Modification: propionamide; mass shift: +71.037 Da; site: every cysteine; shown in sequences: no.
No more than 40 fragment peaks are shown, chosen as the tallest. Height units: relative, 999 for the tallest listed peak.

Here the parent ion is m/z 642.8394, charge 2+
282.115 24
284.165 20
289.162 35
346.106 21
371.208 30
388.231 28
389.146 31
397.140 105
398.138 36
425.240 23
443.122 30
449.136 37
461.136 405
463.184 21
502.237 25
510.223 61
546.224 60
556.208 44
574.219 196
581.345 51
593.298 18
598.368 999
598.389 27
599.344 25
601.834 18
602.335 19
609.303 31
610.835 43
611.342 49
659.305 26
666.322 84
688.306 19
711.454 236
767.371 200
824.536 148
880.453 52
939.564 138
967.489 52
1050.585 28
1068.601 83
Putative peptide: (fo)-GMEDLIPLVNR
Est. probability: 85%
Error: +7.7 ppm; Intensity explained: 70%; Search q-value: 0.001; Protein: Dynamin-1 (DNM1, Q05193); Protein positions: 5-15; Measured neutral mass: 1283.664 Da; Residues the ladder does not order: G1-M2, P7-L8, N10-R11
Annotation: 289.162 y2; 388.231 y3; 598.368 y5; 711.454 y6; 824.536 y7; 939.564 y8; 1068.601 y9; 346.106 b3; 461.136 b4; 574.219 b5; 371.208 y3-NH3; 581.345 y5-NH3; 443.122 b4-H2O; 556.208 b5-H2O; 546.224 a5

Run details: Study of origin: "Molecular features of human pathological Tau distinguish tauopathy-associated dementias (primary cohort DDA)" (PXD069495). The sample was sourced from Homo sapiens. Recorded for this sample: material: cerebral cortex; clinical group: Alzheimer disease; extract: sarkosyl-insoluble fraction. Proteolytic enzyme: trypsin. Which instrument? timsTOF Pro.